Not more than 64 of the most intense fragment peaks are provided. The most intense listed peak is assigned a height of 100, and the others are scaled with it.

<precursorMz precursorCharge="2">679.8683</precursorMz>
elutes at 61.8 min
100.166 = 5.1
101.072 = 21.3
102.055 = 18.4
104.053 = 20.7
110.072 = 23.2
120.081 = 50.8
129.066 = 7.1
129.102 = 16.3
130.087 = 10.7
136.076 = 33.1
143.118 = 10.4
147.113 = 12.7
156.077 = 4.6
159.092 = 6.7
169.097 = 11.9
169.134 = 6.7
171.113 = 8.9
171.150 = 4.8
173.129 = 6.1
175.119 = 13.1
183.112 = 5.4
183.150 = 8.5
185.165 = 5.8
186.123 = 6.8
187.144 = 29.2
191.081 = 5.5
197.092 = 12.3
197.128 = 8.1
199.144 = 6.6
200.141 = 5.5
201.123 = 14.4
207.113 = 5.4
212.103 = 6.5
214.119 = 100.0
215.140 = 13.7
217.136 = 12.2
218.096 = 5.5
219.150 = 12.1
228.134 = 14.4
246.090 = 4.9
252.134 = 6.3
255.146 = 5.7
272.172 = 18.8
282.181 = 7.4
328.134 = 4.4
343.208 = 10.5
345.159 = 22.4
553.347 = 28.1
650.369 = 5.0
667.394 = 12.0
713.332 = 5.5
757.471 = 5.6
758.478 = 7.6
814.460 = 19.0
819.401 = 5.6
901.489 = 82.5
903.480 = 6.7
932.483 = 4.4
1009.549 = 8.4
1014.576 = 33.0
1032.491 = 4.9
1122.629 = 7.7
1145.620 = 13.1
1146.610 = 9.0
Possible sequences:
  VNMISFNPIAPR (confidence 0.99)
Chemical formula: C61H99N17O16S
Monoisotopic mass: 1357.7176 Da
Precursor error: +3.2 ppm
Matched intensity: 57%
Cleavages seen: 9 of 11
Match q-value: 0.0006
Observed mass: 1357.722 Da
Residues whose order the peaks leave open: V1-N2, P8-I9
Annotated peaks: y1 = 175.119, y2 = 272.172, y3 = 343.208, y5 = 553.347, y6 = 667.394, y7 = 814.460, y8 = 901.489, y9 = 1014.576, y10 = 1145.620, b2 = 214.119, b3 = 345.159, y2-NH3 = 255.146, y6-NH3 = 650.369, b2-NH3 = 197.092, b3-NH3 = 328.134, a2 = 186.123, internal AP = 169.097, internal IS-CO = 173.129, internal IS-H2O = 183.112, internal IS = 201.123, internal NP = 212.103, internal NM-CO = 218.096, internal NM = 246.090, internal PIA = 282.181, imm. M = 104.053, imm. F = 120.081

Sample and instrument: The peptides come from proteins digested with trypsin. Spectra were acquired by HCD fragmentation.